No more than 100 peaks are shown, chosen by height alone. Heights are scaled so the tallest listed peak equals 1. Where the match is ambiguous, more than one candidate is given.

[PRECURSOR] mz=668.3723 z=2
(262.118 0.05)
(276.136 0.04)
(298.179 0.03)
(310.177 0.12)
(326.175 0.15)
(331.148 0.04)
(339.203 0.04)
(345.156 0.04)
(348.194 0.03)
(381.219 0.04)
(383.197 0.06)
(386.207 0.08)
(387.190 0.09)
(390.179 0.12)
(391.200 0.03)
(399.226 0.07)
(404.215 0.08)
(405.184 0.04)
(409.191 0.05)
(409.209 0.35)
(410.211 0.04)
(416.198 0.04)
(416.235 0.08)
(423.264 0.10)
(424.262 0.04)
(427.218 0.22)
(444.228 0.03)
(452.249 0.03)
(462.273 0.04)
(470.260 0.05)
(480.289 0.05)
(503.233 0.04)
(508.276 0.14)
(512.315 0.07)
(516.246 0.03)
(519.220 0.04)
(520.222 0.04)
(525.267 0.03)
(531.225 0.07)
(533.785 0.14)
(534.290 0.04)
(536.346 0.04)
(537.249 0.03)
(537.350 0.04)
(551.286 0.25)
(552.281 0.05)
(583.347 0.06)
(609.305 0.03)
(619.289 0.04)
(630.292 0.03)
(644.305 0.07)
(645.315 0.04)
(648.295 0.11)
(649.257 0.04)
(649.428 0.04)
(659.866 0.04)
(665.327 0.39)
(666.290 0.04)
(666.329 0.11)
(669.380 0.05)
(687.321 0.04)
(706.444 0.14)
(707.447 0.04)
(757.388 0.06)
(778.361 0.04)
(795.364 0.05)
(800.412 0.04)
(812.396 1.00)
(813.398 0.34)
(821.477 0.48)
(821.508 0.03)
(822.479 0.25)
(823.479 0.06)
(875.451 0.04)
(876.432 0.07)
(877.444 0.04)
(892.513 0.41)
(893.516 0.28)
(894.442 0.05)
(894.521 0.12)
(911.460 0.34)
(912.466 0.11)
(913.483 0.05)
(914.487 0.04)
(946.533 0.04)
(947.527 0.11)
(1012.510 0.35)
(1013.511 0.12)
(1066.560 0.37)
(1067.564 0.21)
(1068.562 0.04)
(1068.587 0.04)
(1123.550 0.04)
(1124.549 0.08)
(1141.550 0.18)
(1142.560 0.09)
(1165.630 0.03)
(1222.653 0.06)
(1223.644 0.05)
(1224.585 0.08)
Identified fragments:
310.177,y2
423.264,y3
536.346,y4
649.428,y5
706.444,y6
821.477,y7
892.513,y8
1066.560,y9
533.785,y9²⁺
1165.630,y10
1222.653,y11
444.228,b4
630.292,b6
687.321,b7
913.483,b9
525.267,y9-NH3²⁺
416.235,a4
659.866,p-NH3²⁺
399.226,int N[Deamidated]GLL
534.290,y9²⁺+i
707.447,y6+i
822.479,y7+i
823.479,y7+2i
893.516,y8+i
894.521,y8+2i
914.487,b9+i
1067.564,y9+i
1068.562,y9+2i
Peptide candidates:
- LGVC[Propionamide]AN[Deamidated]GLLIYK - 0.99
PTMs: propionamide on C4 and deamidation on N6
Calculated mass: 1334.7268 Da
Explained intensity: 33%
Cleavages seen: 10 of 11
Source protein: Band 4.1-like protein 2 (EPB41L2, O43491)
Protein positions: 421-432
Measured neutral mass: 1334.730 Da
Order taken from the database: Y11-K12

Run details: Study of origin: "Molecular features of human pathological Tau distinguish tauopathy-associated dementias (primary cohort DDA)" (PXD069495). The sample originates from Homo sapiens. Sample conditions: material: cerebral cortex; clinical group: Alzheimer disease; extract: sarkosyl-insoluble fraction. Protease: trypsin. The measurements were made on timsTOF Pro.